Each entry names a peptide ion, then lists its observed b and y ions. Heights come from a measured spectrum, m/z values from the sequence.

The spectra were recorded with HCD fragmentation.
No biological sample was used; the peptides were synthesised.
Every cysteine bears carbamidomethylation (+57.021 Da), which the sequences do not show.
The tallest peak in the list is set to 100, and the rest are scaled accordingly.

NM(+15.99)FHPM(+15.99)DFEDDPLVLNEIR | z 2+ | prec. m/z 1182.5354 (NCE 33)
ion 175.119: 10 = y1;
ion 262.086: 24 = b2;
ion 288.203: 10 = y2;
ion 409.154: 10 = b3;
ion 531.289: 3 = y4;
ion 546.213: 9 = b4;
ion 644.373: 10 = y5;
ion 743.441: 4 = y6;
ion 909.933: 2 = y15^2;
ion 953.578: 100 = y8;
ion 1068.605: 17 = y9;
ion 1183.632: 5 = y10;
ion 1312.674: 3 = y11;
ion 1459.743: 11 = y12;
ion 1574.770: 5 = y13;
ion 1818.858: 3 = y15

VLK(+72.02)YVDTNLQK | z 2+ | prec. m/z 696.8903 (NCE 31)
ion 147.113: 34 = y1;
ion 213.160: 31 = b2;
ion 275.171: 14 = y2;
ion 338.207: 1 = b5^2;
ion 388.255: 12 = y3;
ion 409.224: 3 = y7^2;
ion 413.276: 62 = b3;
ion 502.298: 8 = y4;
ion 576.339: 7 = b4;
ion 590.814: 20 = y9^2;
ion 603.346: 28 = y5;
ion 647.356: 4 = y10^2;
ion 675.408: 2 = b5;
ion 718.373: 45 = y6;
ion 790.435: 1 = b6;
ion 817.441: 66 = y7;
ion 891.482: 1 = b7;
ion 980.505: 100 = y8;
ion 1180.621: 44 = y9;
ion 1246.668: 1 = b10;
ion 1293.705: 1 = y10

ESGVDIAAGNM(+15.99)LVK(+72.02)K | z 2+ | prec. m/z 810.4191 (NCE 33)
ion 147.113: 47 = y1;
ion 217.082: 18 = b2;
ion 274.103: 53 = b3;
ion 347.229: 100 = y2;
ion 373.172: 11 = b4;
ion 446.297: 27 = y3;
ion 488.199: 24 = b5;
ion 559.381: 16 = y4;
ion 601.283: 12 = b6;
ion 820.460: 23 = y6;
ion 877.481: 49 = y7;
ion 948.518: 87 = y8;
ion 1019.555: 95 = y9;
ion 1132.639: 23 = y10;
ion 1247.666: 61 = y11

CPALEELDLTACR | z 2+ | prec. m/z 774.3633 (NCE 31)
ion 175.119: 29 = y1;
ion 258.091: 19 = b2;
ion 329.128: 100 = b3;
ion 335.150: 2 = y2;
ion 406.187: 17 = y3;
ion 442.212: 22 = b4;
ion 507.234: 14 = y4;
ion 553.761: 2 = y9^2;
ion 571.254: 10 = b5;
ion 620.318: 27 = y5;
ion 694.348: 10 = y12^2;
ion 700.297: 5 = b6;
ion 735.345: 20 = y6;
ion 813.381: 3 = b7;
ion 848.429: 31 = y7;
ion 928.408: 1 = b8;
ion 977.472: 46 = y8;
ion 1106.515: 66 = y9;
ion 1219.599: 37 = y10;
ion 1290.636: 20 = y11;
ion 1387.689: 2 = y12

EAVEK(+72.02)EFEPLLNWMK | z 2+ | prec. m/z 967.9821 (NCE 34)
ion 147.113: 46 = y1;
ion 201.087: 76 = b2;
ion 278.153: 21 = y2;
ion 300.155: 28 = b3;
ion 429.198: 19 = b4;
ion 464.233: 30 = y3;
ion 578.276: 56 = y4;
ion 691.360: 31 = y5;
ion 901.496: 100 = y7;
ion 905.425: 17 = b7;
ion 1030.539: 23 = y8;
ion 1177.607: 41 = y9;
ion 1306.650: 41 = y10;
ion 1506.766: 15 = y11

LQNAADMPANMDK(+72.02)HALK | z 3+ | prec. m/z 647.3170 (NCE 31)
ion 147.113: 35 = y1;
ion 166.121: 1 = y3^2;
ion 234.650: 1 = y4^2;
ion 242.150: 100 = b2;
ion 260.197: 13 = y2;
ion 331.234: 14 = y3;
ion 356.193: 22 = b3;
ion 457.742: 2 = y7^2;
ion 468.293: 15 = y4;
ion 498.267: 2 = b5;
ion 514.763: 9 = y8^2;
ion 550.282: 7 = y9^2;
ion 598.808: 81 = y10^2;
ion 613.294: 13 = b6;
ion 664.328: 17 = y11^2;
ion 668.409: 20 = y5;
ion 721.842: 15 = y12^2;
ion 744.334: 4 = b7;
ion 757.361: 17 = y13^2;
ion 783.436: 20 = y6;
ion 792.879: 1 = y14^2;
ion 849.901: 5 = y15^2;
ion 897.419: 5 = b16^2;
ion 913.930: 1 = y16^2;
ion 914.476: 14 = y7;
ion 1028.519: 33 = y8;
ion 1099.556: 18 = y9;
ion 1196.609: 84 = y10;
ion 1327.650: 7 = y11;
ion 1442.677: 11 = y12;
ion 1472.651: 1 = b13;
ion 1513.714: 1 = y13

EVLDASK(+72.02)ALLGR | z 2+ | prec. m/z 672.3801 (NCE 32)
ion 175.119: 50 = y1;
ion 229.118: 100 = b2;
ion 232.140: 48 = y2;
ion 342.202: 2 = b3;
ion 345.224: 37 = y3;
ion 365.235: 4 = y6^2;
ion 408.751: 6 = y7^2;
ion 444.269: 6 = y8^2;
ion 457.229: 8 = b4;
ion 458.309: 30 = y4;
ion 500.271: 7 = b9^2;
ion 528.266: 7 = b5;
ion 529.346: 48 = y5;
ion 558.325: 5 = y10^2;
ion 615.298: 2 = b6;
ion 729.462: 29 = y6;
ion 816.494: 67 = y7;
ion 886.452: 2 = b8;
ion 887.531: 55 = y8;
ion 999.536: 1 = b9;
ion 1002.558: 77 = y9;
ion 1115.642: 58 = y10

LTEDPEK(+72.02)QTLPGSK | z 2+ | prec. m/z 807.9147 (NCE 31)
ion 147.113: 15 = y1;
ion 215.139: 39 = b2;
ion 234.145: 7 = y2;
ion 291.166: 11 = y3;
ion 344.182: 2 = b3;
ion 388.219: 100 = y4;
ion 443.214: 3 = b7^2;
ion 459.209: 19 = b4;
ion 501.303: 11 = y5;
ion 578.814: 54 = y10^2;
ion 602.351: 12 = y6;
ion 691.346: 2 = b12^2;
ion 700.849: 1 = y12^2;
ion 730.409: 9 = y7;
ion 751.373: 15 = y13^2;
ion 885.420: 4 = b7;
ion 930.525: 7 = y8;
ion 1114.526: 1 = b9;
ion 1156.621: 37 = y10;
ion 1271.648: 7 = y11;
ion 1400.690: 3 = y12

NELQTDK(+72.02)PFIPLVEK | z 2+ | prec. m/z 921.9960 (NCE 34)
ion 147.113: 34 = y1;
ion 244.093: 75 = b2;
ion 276.155: 17 = y2;
ion 357.177: 50 = b3;
ion 375.224: 9 = y3;
ion 488.308: 7 = y4;
ion 585.361: 100 = y5;
ion 942.566: 20 = y8

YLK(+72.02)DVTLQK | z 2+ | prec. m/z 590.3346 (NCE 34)
ion 147.113: 54 = y1;
ion 275.171: 20 = y2;
ion 277.155: 16 = b2;
ion 388.255: 22 = y3;
ion 452.261: 7 = y7^2;
ion 477.271: 12 = b3;
ion 489.303: 27 = y4;
ion 508.803: 11 = y8^2;
ion 588.372: 25 = y5;
ion 592.298: 5 = b4;
ion 703.398: 59 = y6;
ion 903.515: 100 = y7;
ion 905.498: 15 = b7;
ion 1016.599: 27 = y8